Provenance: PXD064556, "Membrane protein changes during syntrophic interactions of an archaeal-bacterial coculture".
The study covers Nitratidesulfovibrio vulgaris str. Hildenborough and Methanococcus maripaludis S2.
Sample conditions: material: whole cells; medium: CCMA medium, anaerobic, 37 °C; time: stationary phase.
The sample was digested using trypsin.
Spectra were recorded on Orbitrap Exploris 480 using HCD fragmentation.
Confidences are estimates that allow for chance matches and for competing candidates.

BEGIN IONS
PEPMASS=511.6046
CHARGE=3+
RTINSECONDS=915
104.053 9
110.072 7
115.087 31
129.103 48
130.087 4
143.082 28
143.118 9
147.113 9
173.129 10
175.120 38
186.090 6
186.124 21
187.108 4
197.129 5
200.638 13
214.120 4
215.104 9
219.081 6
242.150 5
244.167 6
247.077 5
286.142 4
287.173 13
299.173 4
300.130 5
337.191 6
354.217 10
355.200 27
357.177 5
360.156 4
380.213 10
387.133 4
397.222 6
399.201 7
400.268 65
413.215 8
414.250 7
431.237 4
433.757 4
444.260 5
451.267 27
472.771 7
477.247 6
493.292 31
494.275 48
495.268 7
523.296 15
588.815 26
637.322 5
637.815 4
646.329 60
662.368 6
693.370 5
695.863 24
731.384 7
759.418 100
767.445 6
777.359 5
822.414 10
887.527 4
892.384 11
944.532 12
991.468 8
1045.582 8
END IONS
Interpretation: AAVDMTGKPFDPKR (confident)
Modifications: none | Chemical formula: C67H109N19O20S | Calculated monoisotopic mass: 1531.7817 Da | Precursor error: +6.7 ppm | Intensity explained: 60%
Annotation:
y1 +R: 175.12
y3 +PK: 400.27
y3++: 200.64
y5 +FD: 662.37
y6 +P: 759.42
y6++: 380.21
y7++ +K: 444.26
y8 +G: 944.53
y8++: 472.77
y9 +T: 1045.58
y9++: 523.30
y10++ +M: 588.82
y11++ +D: 646.33
y12++ +V: 695.86
y13++ +A: 731.38
b2 +AA: 143.08
b3 +V: 242.15
b4 +D: 357.18
y11-H2O++: 637.32
y11-NH3++: 637.82
a2: 115.09
GK internal: 186.12
VD-CO internal: 187.11
VD internal: 215.10
DM-CO internal: 219.08
DM internal: 247.08
AVD internal: 286.14
TGK internal: 287.17
PFD internal: 360.16
immonium M: 104.05